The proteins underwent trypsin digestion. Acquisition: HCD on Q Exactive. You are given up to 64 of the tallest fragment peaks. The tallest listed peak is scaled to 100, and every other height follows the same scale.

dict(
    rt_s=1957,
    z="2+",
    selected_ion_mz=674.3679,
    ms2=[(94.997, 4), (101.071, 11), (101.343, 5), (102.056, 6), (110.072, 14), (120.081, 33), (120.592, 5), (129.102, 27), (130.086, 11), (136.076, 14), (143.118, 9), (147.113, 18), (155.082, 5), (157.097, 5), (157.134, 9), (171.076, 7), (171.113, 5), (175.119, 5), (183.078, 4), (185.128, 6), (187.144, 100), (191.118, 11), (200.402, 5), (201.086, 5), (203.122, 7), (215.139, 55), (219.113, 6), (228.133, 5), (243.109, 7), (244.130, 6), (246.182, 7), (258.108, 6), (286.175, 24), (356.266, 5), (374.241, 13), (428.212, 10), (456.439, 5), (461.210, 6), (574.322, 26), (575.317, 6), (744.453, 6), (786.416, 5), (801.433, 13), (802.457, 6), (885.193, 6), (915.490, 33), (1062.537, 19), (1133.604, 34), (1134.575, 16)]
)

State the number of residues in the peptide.
It has 13 residues.

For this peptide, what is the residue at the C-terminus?
K, lysine.

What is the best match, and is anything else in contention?
TLAFNQVAEGAVK (0.99)

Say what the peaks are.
{"y1": 147.11, "y2": 246.18, "y4": 374.24, "y6": 574.32, "y8": 801.43, "y9": 915.49, "y11": 1133.60, "b2": 215.14, "b3": 286.18, "y1-H2O": 129.10, "y1-NH3": 130.09, "a2": 187.14, "int(VA-CO)": 143.12, "int(LA-CO)": 157.13, "int(VA)": 171.11, "int(AE-H2O)": 183.08, "int(LA)": 185.13, "int(AF-CO)": 191.12, "int(AE)": 201.09, "int(AF)": 219.11, "int(QV)": 228.13, "int(NQ)": 243.11, "int(AEG)": 258.11, "int(QVAE)": 428.21, "imm Q": 101.07, "imm E": 102.06, "imm F": 120.08}

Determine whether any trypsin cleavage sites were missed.
Zero missed sites.

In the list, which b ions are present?
b2 and b3.

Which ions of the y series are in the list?
y1, y2, y4, y6, y8, y9 and y11.